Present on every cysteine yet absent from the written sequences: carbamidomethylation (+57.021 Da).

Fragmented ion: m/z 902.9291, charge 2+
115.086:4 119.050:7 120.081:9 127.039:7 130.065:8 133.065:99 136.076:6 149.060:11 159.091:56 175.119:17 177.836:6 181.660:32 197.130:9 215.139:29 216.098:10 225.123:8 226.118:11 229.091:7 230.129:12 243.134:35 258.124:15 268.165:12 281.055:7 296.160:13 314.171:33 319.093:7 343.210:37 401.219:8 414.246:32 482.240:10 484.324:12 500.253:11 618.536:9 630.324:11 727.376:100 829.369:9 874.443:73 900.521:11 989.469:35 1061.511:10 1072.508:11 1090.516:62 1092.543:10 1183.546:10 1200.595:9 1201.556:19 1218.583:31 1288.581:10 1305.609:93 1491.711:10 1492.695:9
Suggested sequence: ELAWSQTDFPSEAPAR (prob. 99%)
Modified residues: none; Explained intensity: 70%; Bonds covered: 12 of 15; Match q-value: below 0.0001; Taxon: Mycobacterium tuberculosis; Measured neutral mass: 1803.844 Da; Residues the ladder does not order: E1-L2, S11-E12, P14-A15
Peaks accounted for:
115.086 4 unknown
119.050 7 unknown
120.081 9 imm. F
127.039 7 unknown
130.065 8 unknown
133.065 99 unknown
136.076 6 unknown
149.060 11 unknown
159.091 56 imm. W
175.119 17 y(1)
177.836 6 unknown
181.660 32 unknown
197.130 9 unknown
215.139 29 a(2)
216.098 10 SQ internal
225.123 8 b(2)-18
226.118 11 unknown
229.091 7 unknown
230.129 12 AW-28 internal
243.134 35 b(2)
258.124 15 AW internal
268.165 12 unknown
281.055 7 unknown
296.160 13 b(3)-18
314.171 33 b(3)
319.093 7 unknown
343.210 37 y(3)
401.219 8 unknown
414.246 32 y(4)
482.240 10 b(4)-18
484.324 12 unknown
500.253 11 b(4)
618.536 9 unknown
630.324 11 y(6)
727.376 100 y(7)
829.369 9 unknown
874.443 73 y(8)
900.521 11 unknown
989.469 35 y(9)
1061.511 10 unknown
1072.508 11 y(10)-18
1090.516 62 y(10)
1092.543 10 unknown
1183.546 10 unknown
1200.595 9 unknown
1201.556 19 y(11)-17
1218.583 31 y(11)
1288.581 10 y(12)-17
1305.609 93 y(12)
1491.711 10 unknown
1492.695 9 unknown

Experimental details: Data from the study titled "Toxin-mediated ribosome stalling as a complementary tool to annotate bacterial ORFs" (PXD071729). The origin of the sample is Mycobacterium tuberculosis H37Rv. The enzyme used for digestion was trypsin. The mass spectrometer was Orbitrap Eclipse.